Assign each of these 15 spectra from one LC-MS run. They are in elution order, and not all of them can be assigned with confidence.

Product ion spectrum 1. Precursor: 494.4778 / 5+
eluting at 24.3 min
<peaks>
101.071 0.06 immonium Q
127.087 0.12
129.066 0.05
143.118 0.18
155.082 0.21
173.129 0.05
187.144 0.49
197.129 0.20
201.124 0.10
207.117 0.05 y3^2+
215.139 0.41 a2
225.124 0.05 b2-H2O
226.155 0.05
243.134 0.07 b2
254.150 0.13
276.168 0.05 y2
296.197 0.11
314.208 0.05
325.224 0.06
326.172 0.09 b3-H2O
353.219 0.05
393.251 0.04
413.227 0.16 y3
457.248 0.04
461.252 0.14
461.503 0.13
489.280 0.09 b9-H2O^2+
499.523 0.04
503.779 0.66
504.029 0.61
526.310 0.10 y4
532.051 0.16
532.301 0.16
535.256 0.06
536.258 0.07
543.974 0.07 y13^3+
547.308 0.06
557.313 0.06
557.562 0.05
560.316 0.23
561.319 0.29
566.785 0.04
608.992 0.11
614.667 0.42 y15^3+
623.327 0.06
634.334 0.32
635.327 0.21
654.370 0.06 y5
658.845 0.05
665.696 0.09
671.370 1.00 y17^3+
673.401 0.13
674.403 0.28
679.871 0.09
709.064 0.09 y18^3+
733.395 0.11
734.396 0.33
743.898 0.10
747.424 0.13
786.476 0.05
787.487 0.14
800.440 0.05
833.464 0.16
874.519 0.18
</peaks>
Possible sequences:
1. EITIGIPDRHGRNEILQIHTR (fairly confident, 90%)
Mass error: +4.8 ppm | Explained intensity: 27% | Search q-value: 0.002

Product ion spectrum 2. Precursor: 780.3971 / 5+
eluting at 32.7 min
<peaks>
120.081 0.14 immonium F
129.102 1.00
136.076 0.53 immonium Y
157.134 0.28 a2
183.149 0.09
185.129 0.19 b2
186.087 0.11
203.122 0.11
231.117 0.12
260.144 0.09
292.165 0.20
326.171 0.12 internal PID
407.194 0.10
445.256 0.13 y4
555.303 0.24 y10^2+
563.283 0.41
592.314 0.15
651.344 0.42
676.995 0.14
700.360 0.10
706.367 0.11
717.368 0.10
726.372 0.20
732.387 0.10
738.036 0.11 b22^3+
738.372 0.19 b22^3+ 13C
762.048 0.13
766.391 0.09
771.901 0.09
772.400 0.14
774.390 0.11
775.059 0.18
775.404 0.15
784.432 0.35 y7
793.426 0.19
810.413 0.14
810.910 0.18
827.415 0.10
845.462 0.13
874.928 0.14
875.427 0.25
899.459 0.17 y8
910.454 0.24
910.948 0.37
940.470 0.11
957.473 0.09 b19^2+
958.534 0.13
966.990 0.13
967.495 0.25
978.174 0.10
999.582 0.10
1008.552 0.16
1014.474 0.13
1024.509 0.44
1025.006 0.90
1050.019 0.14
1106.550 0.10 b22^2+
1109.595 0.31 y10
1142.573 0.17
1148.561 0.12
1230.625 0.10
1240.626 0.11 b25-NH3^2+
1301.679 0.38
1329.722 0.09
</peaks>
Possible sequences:
1. AIVGENSFAHESGIHAHGVLANALTYEPIDPEIVGNR (tentative, 60%)

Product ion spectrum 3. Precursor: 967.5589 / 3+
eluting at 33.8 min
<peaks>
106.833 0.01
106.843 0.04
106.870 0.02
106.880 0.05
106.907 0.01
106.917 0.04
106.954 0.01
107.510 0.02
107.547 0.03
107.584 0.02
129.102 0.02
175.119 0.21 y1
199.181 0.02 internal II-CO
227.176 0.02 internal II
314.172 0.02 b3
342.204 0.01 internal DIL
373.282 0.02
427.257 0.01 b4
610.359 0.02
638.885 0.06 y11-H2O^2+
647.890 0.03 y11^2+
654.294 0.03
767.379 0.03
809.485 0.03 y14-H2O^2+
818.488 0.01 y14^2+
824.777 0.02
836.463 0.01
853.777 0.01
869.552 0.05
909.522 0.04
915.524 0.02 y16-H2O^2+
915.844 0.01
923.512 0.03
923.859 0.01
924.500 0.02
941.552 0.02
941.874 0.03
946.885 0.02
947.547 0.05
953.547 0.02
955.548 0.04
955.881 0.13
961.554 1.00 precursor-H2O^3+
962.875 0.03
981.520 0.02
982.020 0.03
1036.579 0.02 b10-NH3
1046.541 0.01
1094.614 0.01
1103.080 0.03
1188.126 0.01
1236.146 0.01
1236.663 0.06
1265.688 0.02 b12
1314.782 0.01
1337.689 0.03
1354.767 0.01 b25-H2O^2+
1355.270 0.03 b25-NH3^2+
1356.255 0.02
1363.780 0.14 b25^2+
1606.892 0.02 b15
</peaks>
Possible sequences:
1. DVVIIAATNRPDILDQALLRPGRLDR (tentative, 60%)

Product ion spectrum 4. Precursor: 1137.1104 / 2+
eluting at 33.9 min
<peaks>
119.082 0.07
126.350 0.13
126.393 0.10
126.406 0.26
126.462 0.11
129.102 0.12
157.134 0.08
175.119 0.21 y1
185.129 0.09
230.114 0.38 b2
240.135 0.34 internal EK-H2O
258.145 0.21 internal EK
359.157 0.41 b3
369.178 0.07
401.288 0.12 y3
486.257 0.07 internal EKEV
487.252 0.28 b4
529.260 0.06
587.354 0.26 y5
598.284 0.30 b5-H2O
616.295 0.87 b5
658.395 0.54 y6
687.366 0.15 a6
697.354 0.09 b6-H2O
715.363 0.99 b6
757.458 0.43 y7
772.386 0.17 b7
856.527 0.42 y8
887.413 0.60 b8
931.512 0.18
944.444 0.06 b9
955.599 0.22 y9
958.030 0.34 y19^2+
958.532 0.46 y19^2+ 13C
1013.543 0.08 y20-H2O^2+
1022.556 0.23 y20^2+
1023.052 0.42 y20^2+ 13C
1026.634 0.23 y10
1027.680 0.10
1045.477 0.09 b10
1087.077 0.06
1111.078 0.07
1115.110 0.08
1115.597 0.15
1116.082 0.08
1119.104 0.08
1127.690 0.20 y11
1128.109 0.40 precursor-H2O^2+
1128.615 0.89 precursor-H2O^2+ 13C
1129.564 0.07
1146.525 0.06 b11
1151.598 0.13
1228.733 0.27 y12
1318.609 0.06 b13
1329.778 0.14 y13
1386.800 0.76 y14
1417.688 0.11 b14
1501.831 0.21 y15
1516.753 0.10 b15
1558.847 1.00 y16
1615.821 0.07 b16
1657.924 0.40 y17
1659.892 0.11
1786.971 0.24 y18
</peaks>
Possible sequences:
1. TQEKEVGDGTTTAVVVAGELLR (confident, 99%)
Mass error: +6.7 ppm | Explained intensity: 86% | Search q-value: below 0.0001

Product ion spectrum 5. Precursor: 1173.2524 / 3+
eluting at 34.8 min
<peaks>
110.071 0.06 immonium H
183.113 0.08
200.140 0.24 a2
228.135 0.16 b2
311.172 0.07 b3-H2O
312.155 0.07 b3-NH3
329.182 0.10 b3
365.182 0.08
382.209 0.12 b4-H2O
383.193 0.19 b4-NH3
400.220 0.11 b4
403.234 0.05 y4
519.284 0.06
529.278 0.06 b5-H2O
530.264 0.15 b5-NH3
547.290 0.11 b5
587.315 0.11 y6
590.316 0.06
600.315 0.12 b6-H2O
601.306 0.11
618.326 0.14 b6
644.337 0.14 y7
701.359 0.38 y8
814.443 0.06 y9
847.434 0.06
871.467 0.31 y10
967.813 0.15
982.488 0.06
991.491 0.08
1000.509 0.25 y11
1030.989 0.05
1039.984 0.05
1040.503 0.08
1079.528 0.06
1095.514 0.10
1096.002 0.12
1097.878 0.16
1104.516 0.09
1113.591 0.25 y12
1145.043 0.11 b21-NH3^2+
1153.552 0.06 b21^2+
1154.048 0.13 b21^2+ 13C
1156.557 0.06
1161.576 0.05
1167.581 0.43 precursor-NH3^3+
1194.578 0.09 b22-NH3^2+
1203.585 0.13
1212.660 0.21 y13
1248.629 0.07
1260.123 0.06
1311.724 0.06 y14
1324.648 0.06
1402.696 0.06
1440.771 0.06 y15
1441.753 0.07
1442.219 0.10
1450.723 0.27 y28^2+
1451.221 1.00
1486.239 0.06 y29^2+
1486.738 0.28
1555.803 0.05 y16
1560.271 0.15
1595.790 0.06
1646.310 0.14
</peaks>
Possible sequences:
1. QVTAFAPGNHAINFIDEHDEVVIEGIGGPSGQAK (confident, 99%)
Mass error: +2.3 ppm | Explained intensity: 56% | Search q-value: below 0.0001

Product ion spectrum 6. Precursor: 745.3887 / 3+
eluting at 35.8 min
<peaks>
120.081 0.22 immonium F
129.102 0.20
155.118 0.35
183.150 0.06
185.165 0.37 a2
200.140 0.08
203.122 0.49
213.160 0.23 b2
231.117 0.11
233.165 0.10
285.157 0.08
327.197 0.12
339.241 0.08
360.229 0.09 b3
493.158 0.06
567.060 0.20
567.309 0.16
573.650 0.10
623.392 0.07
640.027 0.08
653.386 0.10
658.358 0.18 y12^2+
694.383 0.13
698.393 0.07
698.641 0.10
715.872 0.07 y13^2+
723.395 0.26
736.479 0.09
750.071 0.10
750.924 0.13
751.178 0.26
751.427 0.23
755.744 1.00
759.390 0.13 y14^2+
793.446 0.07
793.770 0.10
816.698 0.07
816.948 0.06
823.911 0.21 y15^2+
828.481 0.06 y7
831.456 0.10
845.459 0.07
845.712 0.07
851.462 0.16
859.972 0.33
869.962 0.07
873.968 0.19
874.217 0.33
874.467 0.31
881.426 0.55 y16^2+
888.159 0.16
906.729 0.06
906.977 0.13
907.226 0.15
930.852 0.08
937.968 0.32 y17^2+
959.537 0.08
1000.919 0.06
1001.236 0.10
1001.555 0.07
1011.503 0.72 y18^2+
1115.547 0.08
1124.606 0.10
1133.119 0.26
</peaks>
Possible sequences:
1. VIFLDESDALTSDAQNALRR (fairly confident, 90%)
Mass error: +4.6 ppm | Explained intensity: 28% | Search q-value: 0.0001

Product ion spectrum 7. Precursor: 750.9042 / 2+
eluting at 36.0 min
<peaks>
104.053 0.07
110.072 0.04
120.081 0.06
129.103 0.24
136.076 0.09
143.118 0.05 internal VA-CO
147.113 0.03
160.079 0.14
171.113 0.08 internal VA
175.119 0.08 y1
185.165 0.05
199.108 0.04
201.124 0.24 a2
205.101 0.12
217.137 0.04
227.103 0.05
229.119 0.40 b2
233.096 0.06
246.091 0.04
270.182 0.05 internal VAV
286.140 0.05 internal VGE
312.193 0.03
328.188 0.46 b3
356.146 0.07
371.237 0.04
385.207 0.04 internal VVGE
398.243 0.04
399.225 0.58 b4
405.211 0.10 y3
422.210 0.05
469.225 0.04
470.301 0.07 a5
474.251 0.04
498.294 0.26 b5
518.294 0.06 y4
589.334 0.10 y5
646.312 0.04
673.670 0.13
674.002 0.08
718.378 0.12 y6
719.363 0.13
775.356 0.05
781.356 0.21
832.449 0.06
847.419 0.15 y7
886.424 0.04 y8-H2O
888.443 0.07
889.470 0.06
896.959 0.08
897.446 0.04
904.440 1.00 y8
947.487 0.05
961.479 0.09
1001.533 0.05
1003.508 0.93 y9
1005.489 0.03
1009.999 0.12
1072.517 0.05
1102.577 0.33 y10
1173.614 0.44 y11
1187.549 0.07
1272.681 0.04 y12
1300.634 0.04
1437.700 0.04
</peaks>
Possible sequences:
1. DLVAVVGEEALTER (confident, 99%)
Mass error: +7.1 ppm | Explained intensity: 66% | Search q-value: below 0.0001
Probable second peptide in the scan: MTPEEILHIDYKPFDMSGK, 3+, precursor 751.03. Ions: 147.113 = y1, 233.096 = b2, 422.210 = y4, 781.356 = y7, 1072.517 = y9, 1187.549 = y10, 1300.634 = y11

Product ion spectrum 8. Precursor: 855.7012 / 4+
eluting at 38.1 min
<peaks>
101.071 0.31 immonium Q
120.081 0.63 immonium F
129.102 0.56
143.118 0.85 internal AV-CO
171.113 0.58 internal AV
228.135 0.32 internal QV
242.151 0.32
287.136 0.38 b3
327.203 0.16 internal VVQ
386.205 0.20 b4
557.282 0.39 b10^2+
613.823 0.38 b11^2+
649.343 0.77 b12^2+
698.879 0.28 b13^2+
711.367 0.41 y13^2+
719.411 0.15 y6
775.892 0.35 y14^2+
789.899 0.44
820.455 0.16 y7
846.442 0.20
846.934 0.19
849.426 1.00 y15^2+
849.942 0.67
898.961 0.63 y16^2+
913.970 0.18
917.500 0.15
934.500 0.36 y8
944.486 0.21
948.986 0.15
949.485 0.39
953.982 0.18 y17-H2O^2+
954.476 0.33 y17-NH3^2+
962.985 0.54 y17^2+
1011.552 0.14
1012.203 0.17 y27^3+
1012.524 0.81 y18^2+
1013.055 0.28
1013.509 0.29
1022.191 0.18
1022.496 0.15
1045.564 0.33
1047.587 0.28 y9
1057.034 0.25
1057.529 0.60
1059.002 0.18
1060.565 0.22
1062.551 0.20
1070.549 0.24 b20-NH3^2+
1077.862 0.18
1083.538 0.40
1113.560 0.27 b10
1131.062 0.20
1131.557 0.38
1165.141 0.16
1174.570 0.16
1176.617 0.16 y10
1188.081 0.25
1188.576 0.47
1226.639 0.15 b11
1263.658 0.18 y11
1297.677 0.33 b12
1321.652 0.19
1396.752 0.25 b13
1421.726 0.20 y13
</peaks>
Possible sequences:
1. TGQVLEAREEIAVVQVFEGTSELNTSETKVR (confident, 99%)
Mass error: +5.2 ppm | Explained intensity: 59% | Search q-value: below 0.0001

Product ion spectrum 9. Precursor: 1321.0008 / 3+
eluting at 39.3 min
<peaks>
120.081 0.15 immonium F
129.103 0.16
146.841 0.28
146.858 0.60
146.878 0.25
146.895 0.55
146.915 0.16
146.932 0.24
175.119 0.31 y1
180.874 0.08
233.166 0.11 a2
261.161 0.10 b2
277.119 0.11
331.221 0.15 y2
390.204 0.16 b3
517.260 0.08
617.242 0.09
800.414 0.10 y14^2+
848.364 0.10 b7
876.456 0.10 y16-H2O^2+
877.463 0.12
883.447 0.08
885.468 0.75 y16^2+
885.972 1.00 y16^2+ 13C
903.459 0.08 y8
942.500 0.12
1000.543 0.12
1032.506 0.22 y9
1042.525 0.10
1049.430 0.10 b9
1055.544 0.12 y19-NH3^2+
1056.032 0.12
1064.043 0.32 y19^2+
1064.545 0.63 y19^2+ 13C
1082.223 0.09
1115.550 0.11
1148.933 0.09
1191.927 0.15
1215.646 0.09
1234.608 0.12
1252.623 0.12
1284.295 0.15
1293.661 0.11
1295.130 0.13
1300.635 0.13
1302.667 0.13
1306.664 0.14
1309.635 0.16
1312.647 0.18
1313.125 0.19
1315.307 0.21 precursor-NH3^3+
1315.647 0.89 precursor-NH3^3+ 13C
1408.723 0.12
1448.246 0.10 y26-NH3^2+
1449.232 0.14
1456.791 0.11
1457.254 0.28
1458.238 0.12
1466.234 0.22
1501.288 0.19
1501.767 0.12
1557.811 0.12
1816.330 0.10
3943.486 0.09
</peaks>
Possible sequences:
1. IFEEAEENSPSIIFIDEIDAVAPKRDEASGEVERR (fairly confident, 90%)
Mass error: +10.5 ppm | Explained intensity: 45% | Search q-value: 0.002

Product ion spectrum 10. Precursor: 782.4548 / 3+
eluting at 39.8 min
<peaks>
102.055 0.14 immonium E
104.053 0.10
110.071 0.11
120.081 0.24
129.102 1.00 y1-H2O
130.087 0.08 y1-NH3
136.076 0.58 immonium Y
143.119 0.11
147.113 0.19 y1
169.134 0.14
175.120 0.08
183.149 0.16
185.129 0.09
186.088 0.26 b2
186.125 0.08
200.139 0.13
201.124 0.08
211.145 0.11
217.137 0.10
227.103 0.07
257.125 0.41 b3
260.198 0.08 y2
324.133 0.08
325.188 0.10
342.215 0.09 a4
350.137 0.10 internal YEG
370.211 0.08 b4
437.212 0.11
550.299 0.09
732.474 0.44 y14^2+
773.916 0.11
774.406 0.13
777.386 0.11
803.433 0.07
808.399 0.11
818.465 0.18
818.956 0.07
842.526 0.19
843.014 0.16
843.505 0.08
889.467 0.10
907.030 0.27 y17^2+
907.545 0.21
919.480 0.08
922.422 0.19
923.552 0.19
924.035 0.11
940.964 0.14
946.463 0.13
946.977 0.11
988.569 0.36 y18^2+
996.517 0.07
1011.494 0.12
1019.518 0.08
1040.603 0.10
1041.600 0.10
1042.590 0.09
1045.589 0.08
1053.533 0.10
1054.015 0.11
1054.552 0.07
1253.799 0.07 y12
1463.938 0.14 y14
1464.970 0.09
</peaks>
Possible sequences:
1. ANALYEGYPLSTALARPLIAIK (fairly confident, 90%)
Mass error: +11.5 ppm | Explained intensity: 44% | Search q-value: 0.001

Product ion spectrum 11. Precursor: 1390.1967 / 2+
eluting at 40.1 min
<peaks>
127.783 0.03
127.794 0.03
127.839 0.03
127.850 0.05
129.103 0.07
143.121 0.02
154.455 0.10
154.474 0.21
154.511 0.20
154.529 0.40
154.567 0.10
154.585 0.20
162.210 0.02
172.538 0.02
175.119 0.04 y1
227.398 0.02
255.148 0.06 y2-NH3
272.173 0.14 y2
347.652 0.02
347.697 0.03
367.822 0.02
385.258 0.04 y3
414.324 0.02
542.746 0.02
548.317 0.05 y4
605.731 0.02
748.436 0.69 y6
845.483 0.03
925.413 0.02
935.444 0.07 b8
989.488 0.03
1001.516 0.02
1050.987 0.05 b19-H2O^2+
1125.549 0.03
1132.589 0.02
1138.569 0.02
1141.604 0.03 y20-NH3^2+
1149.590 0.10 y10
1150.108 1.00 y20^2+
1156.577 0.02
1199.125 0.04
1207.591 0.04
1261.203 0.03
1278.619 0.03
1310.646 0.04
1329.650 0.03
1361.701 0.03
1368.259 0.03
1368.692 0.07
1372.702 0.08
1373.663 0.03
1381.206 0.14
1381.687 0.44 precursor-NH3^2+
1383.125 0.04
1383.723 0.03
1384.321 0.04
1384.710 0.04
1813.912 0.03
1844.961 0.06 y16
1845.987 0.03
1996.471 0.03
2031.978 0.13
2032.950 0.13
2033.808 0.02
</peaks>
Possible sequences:
1. AMYDGIQRPLNEIENATDSIYIPR (fairly confident, 90%)
Mass error: +5.1 ppm | Explained intensity: 48% | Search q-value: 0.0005

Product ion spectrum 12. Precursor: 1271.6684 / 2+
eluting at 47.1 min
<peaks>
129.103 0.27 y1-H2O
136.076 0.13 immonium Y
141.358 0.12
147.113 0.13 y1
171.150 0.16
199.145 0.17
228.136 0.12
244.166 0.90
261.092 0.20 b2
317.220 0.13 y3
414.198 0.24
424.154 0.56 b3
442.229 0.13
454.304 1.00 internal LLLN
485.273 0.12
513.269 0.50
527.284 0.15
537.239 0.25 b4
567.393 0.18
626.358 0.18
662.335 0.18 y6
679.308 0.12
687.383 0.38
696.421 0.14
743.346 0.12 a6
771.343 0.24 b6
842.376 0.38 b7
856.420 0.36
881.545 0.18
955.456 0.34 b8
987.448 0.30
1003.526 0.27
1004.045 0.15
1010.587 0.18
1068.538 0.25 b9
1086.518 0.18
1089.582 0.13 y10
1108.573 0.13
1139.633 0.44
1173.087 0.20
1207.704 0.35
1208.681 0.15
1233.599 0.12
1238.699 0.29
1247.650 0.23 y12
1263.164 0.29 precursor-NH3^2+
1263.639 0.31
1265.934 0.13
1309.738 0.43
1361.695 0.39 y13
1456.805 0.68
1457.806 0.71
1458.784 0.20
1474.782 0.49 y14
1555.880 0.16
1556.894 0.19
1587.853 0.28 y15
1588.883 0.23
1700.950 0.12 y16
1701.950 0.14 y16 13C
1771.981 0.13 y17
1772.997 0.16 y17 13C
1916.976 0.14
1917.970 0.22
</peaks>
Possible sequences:
1. MEYIYAALLLNSAGKEITEDAVK (confident, 99%)
Mass error: +7.3 ppm | Explained intensity: 39% | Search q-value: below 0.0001

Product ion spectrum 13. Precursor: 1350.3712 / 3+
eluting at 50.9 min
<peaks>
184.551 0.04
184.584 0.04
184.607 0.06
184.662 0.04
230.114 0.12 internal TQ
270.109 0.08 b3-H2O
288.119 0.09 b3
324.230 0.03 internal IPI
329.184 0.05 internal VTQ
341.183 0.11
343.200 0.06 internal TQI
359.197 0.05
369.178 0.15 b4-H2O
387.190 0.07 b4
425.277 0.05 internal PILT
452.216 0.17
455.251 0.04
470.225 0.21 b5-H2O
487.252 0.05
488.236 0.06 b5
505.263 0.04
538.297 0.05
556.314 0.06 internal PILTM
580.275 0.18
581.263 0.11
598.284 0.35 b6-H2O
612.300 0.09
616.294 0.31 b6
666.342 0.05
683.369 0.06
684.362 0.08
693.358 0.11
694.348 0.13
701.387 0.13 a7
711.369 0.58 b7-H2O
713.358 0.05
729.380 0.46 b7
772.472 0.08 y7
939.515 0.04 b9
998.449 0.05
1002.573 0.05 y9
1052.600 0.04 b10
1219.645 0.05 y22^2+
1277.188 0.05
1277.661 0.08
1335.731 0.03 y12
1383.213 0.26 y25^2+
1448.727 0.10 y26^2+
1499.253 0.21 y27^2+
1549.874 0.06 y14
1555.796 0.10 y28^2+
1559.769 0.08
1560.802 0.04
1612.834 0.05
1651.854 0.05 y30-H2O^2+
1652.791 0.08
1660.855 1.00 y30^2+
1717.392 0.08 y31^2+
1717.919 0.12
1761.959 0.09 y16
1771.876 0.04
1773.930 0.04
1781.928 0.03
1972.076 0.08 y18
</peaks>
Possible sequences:
1. EGTVTQIPILTMPDDDITHPIPDLTGYITEGQIVLSR (fairly confident, 90%)
Mass error: +5.0 ppm | Explained intensity: 70% | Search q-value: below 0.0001

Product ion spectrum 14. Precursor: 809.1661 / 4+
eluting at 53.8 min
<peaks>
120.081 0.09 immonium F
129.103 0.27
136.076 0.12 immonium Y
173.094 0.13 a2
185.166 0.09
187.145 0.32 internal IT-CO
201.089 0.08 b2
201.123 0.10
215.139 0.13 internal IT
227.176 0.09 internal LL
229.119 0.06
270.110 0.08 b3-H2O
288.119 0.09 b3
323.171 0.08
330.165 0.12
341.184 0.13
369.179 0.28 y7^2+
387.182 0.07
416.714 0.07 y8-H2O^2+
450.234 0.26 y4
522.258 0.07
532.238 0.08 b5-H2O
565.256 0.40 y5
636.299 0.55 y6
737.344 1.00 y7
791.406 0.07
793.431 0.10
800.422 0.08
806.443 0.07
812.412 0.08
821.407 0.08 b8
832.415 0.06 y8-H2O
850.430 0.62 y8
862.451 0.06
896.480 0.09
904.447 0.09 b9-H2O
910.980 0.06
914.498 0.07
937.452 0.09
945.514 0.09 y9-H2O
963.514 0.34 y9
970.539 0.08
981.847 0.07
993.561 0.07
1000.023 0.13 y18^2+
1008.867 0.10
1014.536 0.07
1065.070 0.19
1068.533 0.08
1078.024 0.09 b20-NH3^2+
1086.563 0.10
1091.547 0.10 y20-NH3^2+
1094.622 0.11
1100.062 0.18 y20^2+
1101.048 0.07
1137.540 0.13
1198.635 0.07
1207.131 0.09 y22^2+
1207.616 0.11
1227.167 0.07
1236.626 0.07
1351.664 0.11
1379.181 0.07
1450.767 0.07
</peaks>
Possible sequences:
1. EASVYTGITIAEYFRDQGLGVLLTADSTSR (fairly confident, 90%)
Mass error: +3.1 ppm | Explained intensity: 62% | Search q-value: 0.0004

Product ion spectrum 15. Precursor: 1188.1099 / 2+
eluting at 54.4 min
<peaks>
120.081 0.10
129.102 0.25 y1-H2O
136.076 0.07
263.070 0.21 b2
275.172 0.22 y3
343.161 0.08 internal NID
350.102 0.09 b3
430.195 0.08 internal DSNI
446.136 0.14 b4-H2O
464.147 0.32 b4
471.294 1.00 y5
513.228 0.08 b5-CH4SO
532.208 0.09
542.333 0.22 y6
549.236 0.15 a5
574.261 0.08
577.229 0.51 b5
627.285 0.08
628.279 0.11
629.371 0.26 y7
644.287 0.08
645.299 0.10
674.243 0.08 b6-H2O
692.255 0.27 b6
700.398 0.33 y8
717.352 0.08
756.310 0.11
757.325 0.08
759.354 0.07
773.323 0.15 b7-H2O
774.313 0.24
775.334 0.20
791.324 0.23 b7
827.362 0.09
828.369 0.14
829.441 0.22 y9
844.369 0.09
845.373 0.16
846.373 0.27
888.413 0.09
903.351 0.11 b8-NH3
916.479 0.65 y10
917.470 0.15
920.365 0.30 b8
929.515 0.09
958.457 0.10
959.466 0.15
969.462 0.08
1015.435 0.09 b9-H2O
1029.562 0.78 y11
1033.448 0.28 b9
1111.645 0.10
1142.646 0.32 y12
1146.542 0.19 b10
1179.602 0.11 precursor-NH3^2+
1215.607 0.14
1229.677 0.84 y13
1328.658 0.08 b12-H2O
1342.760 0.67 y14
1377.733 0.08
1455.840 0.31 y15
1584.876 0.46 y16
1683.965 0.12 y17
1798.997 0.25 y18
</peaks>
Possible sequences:
1. M[Oxidation]DSNIDVEILSILSEASAPVGAK (confident, 99%)
Mass error: +4.8 ppm | Explained intensity: 76% | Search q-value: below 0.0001

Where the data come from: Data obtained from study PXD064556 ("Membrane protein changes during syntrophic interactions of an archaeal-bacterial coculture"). Species in the dataset: Nitratidesulfovibrio vulgaris str. Hildenborough and Methanococcus maripaludis S2. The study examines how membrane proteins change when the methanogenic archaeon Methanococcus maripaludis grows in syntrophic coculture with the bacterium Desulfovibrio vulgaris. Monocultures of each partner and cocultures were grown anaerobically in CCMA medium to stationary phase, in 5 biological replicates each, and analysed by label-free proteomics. Proteolytic enzyme: trypsin. Fragmentation: HCD; instrument: Orbitrap Exploris 480.